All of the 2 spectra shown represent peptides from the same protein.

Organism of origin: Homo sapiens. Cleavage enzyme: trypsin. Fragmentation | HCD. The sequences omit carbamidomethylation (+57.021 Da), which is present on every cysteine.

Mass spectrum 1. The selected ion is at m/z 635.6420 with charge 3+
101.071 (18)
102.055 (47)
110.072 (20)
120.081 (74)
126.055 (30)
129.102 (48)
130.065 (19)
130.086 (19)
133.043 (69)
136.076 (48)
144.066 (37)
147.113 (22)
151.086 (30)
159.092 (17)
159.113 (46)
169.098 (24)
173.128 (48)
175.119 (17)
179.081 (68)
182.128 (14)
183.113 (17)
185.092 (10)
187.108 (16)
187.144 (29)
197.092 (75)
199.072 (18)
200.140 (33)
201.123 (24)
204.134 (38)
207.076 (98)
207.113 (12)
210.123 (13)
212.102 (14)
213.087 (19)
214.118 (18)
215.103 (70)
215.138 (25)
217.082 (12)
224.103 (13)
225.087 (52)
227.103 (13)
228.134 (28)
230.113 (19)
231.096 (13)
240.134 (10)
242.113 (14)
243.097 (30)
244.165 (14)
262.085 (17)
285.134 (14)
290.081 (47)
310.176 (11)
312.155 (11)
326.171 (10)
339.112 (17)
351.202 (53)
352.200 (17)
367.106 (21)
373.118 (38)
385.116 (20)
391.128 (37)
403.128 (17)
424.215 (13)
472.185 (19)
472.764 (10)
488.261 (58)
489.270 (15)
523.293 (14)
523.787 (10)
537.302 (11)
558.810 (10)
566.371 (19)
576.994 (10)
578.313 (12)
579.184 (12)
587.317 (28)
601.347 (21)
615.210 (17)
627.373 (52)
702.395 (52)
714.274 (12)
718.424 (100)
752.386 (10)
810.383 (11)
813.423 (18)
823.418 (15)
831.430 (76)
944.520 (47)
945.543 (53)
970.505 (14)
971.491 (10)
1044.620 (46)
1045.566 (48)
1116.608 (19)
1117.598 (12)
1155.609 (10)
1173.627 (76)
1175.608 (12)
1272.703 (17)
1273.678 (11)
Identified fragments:
147.113 y1 +K
204.134 y2 +G
351.202 y3 +F
488.261 y4 +H
601.347 y5 +L
702.395 y6 +T
831.430 y7 +E
944.520 y8 +L
472.764 y8(2+)
1045.566 y9 +T
523.293 y9(2+)
1116.608 y10 +A
558.810 y10(2+)
1173.627 y11 +G
587.317 y11(2+)
1272.703 y12 +V
243.097 b2 +[Acetyl]-EA
403.128 b3 +C
129.102 y1-H2O
130.086 y1-NH3
187.108 y2-NH3
813.423 y7-H2O
1155.609 y11-H2O
578.313 y11-H2O(2+)
225.087 b2-H2O
385.116 b3-H2O
615.210 b5-H2O
714.274 b6-H2O
144.066 a1
215.103 a2
212.102 int GAT-H2O
228.134 int VGA
230.113 int GAT
352.200 int TLH
373.118 int CET-H2O
391.128 int CET
102.055 imm. E
110.072 imm. H
120.081 imm. F
133.043 imm. C(cam)
Sequences that fit:
#1 [Acetyl]-EACETVGATLETLHFGK	almost certain

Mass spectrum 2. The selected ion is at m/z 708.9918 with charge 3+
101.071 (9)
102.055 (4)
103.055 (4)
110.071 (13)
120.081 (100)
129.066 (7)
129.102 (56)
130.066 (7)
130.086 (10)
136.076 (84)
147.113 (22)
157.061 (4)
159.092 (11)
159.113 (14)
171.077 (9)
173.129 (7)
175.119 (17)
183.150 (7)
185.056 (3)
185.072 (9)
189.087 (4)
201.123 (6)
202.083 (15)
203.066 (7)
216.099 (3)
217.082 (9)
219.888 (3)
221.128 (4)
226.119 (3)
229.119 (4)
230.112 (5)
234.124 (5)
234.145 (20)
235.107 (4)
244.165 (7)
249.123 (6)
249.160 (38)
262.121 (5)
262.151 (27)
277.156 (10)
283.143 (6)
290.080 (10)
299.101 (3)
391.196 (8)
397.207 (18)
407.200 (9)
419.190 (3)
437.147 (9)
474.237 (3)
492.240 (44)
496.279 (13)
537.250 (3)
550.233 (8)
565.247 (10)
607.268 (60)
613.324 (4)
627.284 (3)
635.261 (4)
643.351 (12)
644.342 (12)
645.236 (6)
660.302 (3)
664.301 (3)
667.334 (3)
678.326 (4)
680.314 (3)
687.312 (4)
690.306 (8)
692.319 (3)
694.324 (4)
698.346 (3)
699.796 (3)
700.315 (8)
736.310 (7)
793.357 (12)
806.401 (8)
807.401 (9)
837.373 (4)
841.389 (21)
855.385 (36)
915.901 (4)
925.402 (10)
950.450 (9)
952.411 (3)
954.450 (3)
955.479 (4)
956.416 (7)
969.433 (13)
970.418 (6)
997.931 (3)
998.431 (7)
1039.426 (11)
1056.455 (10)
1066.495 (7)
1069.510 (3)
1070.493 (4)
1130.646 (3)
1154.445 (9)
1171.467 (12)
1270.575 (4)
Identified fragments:
175.119 y1 +R
262.151 y2 +S
391.196 y3 +E
492.240 y4 +T
607.268 y5 +D
855.385 y7 +FT
969.433 y8 +N
1056.455 y9 +S
694.324 b5
841.389 b6 +F
1069.510 b8 +LD
1270.575 b10 +SN
474.237 y4-H2O
690.306 y6-H2O
837.373 y7-H2O
419.190 y7-H2O(2+)
952.411 y8-NH3
1039.426 y9-NH3
1154.445 y10-NH3
627.284 b10-NH3(2+)
700.315 b11-H2O(2+)
129.102 a1
185.056 int DS-H2O
189.087 int TD-CO
201.123 int LD-CO
202.083 int SN
203.066 int DS
217.082 int TD
221.128 int FT-CO
229.119 int LD
249.123 int FT
102.055 imm. E
120.081 imm. F
136.076 imm. Y
Sequences that fit:
#1 [Carbamyl]-IYKDMFLDSNFTDTESR	almost certain

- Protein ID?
  Mitogen-activated protein kinase kinase kinase 5 (MAP3K5, Q99683).

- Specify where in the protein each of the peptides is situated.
  EACETVGATLETLHFGK (118-134), IYKDMFLDSNFTDTESR (396-412).

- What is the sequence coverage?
  A total of 34 of 1374 residues (2%).